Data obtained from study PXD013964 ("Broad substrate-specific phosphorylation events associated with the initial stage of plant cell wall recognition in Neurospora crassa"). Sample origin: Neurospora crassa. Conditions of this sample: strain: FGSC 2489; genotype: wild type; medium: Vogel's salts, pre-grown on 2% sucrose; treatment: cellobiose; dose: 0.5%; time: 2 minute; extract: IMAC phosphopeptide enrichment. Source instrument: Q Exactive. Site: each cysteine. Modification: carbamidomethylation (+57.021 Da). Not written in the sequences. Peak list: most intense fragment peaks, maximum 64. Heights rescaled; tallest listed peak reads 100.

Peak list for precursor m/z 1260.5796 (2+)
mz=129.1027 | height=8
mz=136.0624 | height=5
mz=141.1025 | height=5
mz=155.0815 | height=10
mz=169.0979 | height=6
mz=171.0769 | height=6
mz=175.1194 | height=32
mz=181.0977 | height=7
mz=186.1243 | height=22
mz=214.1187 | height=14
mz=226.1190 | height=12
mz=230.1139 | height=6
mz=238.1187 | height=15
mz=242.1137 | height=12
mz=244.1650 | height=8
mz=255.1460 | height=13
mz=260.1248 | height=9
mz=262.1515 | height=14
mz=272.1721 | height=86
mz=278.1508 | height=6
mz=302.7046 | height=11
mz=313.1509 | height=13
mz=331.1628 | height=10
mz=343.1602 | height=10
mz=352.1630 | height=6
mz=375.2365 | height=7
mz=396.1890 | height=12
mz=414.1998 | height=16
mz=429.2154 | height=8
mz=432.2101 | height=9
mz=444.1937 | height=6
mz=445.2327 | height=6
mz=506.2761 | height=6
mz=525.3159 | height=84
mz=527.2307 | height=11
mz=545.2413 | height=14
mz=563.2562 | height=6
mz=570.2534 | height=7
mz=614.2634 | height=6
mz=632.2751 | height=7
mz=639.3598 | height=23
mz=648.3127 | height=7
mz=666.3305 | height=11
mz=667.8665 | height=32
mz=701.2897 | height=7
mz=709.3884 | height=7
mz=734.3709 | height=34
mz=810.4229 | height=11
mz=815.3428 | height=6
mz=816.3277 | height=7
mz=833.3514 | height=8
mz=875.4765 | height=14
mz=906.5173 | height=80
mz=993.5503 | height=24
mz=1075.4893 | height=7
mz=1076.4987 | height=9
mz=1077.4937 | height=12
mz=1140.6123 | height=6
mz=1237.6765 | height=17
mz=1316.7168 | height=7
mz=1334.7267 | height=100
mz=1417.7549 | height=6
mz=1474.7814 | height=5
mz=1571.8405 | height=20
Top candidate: TSAATMSSNPGT[+79.9663]PPFSPGLNPGVPR, 0.98
Monoisotopic mass: 2519.1516 Da | Mass error: -2.8 ppm | Bonds covered: 13 of 24 | Precursor neutral mass: 2519.145 Da | Order taken from the database: T1-A3, S7-T12, P17-L19, P21-V23
Assignments: internal-PG (155.0815), b2-H2O (171.0769), y1 (175.1194), internal-SAA (230.1139), b3-H2O (242.1137), y2-NH3 (255.1460), b3 (260.1248), y2 (272.1721), b4-H2O (313.1509), b4 (331.1628), b5-H2O (414.1998), internal-PPFS (429.2154), b5 (432.2101), y5 (525.3159), b6-H2O (545.2413), b6 (563.2562), b7-H2O (632.2751), y6 (639.3598), y13^2+ (667.8665), y14-H3PO4^2+ (709.3884), b9-H2O (833.3514), y9 (906.5173), y10 (993.5503), y11 (1140.6123), y12 (1237.6765), y13-H2O (1316.7168), y13 (1334.7267), y14-H3PO4 (1417.7549), y15-H3PO4 (1474.7814), y16-H3PO4 (1571.8405)